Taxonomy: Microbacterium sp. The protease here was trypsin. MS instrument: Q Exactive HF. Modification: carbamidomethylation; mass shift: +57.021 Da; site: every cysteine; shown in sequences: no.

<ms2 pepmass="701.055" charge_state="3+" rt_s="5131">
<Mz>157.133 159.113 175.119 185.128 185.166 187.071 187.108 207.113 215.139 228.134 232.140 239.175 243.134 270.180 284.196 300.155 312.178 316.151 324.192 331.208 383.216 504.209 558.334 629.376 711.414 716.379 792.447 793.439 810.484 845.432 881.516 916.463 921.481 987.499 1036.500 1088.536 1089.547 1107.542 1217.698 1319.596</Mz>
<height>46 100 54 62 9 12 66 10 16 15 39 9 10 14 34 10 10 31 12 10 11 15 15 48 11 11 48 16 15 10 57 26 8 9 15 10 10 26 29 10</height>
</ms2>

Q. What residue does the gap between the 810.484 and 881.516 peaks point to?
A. A residue mass of 71.037, that of alanine (A), matches the observed gap of 71.032.

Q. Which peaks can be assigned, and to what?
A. 175.12: y1 +R | 232.14: y2 +G | 331.21: y3 +V | 558.33: y5 +NL | 629.38: y6 +A | 792.45: y7 +Y | 921.48: y8 +E | 1036.50: y9 +D | 1107.54: y10 +A | 185.13: b2 +IA | 711.41: b6 | 810.48: b7 +V | 881.52: b8 +A | 1089.55: y10-H2O | 157.13: a2 | 187.07: internal AD | 228.13: internal NL | 270.18: internal LVG | 284.20: internal VAL | 300.16: internal EVA

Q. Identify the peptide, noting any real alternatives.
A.
1) IALRQEVALADEYANLVGR (confident, 99%)

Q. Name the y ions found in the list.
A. y1, y2, y3, y5, y6, y7, y8, y9 and y10.

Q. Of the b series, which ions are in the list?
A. b2, b6, b7 and b8.

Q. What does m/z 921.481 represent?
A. It is y8 at m/z 921.481: the last 8 residues (EYANLVGR), charge 1+.

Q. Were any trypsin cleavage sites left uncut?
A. Number missed: 1, directly after R4.